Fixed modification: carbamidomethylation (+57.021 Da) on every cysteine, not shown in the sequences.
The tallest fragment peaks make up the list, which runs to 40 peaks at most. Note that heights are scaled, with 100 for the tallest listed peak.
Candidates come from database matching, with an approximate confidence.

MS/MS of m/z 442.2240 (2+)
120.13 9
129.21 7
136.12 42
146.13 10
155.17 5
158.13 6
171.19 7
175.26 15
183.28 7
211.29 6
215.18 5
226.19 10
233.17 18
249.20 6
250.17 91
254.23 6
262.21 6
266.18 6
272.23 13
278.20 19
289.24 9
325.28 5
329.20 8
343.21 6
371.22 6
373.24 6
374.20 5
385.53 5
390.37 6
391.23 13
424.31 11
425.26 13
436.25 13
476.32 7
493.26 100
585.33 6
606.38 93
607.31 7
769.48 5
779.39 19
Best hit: NYLGFGGR, possible, 50% / NYIGFGGR, possible, 50%
The sequence fits with Ile and with Leu.
Measured neutral mass: 882.433 Da
Ions assigned, assuming the first: [(175.26, "y1"), (289.24, "y3"), (436.25, "y4"), (493.26, "y5"), (606.38, "y6"), (769.48, "y7"), (278.20, "b2"), (391.23, "b3"), (158.13, "y1-NH3"), (215.18, "y2-NH3"), (272.23, "y3-NH3"), (476.32, "y5-NH3"), (373.24, "b3-H2O"), (250.17, "a2"), (120.13, "Imm-F"), (136.12, "Imm-Y"), (607.31, "y6 13C")]

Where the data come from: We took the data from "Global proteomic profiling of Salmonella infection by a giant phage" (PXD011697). Sample from Salmonella phage SPN3US. Experimental condition: material: cells; medium: M9CA medium with glucose. Cleavage enzyme: trypsin. Acquisition was done on Orbitrap Fusion Lumos. Low-resolution MS/MS; allow 0.5 m/z on fragment masses.